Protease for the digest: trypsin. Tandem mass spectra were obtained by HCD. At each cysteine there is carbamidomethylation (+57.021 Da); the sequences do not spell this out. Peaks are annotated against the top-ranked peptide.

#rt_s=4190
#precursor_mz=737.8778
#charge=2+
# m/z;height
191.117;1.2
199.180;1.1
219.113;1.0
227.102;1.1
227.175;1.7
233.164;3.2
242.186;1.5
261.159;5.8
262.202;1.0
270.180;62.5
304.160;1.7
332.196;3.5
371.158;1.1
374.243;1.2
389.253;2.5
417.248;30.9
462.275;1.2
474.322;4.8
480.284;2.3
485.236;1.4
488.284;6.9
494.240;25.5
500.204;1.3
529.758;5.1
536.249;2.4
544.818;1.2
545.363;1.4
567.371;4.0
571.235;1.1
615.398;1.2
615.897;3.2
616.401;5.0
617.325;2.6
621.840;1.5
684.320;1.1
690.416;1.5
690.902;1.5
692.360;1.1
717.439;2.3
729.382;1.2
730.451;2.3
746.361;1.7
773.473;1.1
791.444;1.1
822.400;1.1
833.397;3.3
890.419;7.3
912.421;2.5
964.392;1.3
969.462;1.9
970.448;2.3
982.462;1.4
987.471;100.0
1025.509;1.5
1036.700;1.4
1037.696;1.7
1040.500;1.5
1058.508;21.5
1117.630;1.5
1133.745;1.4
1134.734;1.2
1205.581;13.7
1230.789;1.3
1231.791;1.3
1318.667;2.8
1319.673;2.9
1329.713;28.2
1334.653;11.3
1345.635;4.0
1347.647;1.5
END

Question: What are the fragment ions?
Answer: 191.117 -> internal FA-CO | 219.113 -> internal FA | 233.164 -> internal LF-CO | 242.186 -> a_2 | 261.159 -> internal LF | 270.180 -> b_2 | 304.160 -> y_2 | 332.196 -> internal LFA | 371.158 -> internal PGSE | 389.253 -> a_3 | 417.248 -> b_3 | 485.236 -> y_9-H2O²⁺ | 488.284 -> b_4 | 494.240 -> y_9²⁺ | 529.758 -> y_10²⁺ | 571.235 -> internal PGSEEA | 617.325 -> y_5 | 729.382 -> b_7 | 746.361 -> y_6 | 833.397 -> y_7 | 890.419 -> y_8 | 969.462 -> b_9-H2O | 970.448 -> y_9-NH3 | 987.471 -> b_9 | 1040.500 -> b_10-H2O | 1058.508 -> b_10 | 1205.581 -> y_11 | 1318.667 -> y_12 | 1319.673 -> y_12 M+1

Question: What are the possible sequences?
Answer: [Carbamyl]-ILFAPGSEEAIER (0.99)

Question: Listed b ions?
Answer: b2, b3, b4, b7, b9 and b10.

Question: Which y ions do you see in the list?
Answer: y2, y5, y6, y7, y8, y9, y10, y11 and y12.

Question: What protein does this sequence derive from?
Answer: Kinesin-like protein KIF1A (KIF1A, Q12756), residues 424 to 436.

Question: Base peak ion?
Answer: m/z 987.471, ion b_9, the first 9 residues (ILFAPGSEE), charge 1+.